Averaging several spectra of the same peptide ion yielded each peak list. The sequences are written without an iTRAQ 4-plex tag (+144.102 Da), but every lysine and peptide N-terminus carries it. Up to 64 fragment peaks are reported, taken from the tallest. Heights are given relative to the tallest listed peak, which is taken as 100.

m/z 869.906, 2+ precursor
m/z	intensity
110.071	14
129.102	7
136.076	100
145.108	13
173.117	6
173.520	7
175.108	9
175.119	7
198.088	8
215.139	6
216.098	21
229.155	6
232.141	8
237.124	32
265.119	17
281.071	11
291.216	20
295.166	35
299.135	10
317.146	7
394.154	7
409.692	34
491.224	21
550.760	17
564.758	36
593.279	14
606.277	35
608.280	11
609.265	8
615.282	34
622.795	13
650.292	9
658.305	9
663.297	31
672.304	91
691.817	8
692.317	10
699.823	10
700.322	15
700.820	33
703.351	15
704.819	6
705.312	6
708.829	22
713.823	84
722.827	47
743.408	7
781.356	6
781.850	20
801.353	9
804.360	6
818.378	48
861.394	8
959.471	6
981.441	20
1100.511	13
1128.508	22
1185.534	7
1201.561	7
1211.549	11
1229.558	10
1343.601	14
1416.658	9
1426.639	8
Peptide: SAERDDYFTNTYI
Probability correct: 99%
Modified residues: only the fixed ones | Elemental formula: C74[13C]3H111N18[15N]O27 | Explained intensity: 71% | Backbone bonds with an ion: 9 of 12 | Order not shown by the fragments: A2-D5
Identified fragments: 136.08: immonium Y; 145.11: whole tag; 198.09: TN-18 internal; 216.10: TN internal; 232.14: b1; 237.12: TY-28 internal; 265.12: TY internal; 295.17: y2; 299.14: TNT-18 internal; 317.15: TNT internal; 409.69: b6(2+); 491.22: b7(2+); 564.76: b8(2+); 606.28: b9-18(2+); 615.28: b9(2+); 663.30: b10-18(2+); 672.30: b10(2+); 703.35: b5; 713.82: b11-18(2+); 722.83: b11(2+); 801.35: b6-17; 804.36: b12(2+); 818.38: b6; 861.39: parent-17(2+); 981.44: b7; 1100.51: a8; 1128.51: b8; 1201.56: a9; 1211.55: b9-18; 1229.56: b9; 1343.60: b10; 1426.64: b11-18

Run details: Organism of origin: Plasmodium falciparum. The data were collected using HCD fragmentation.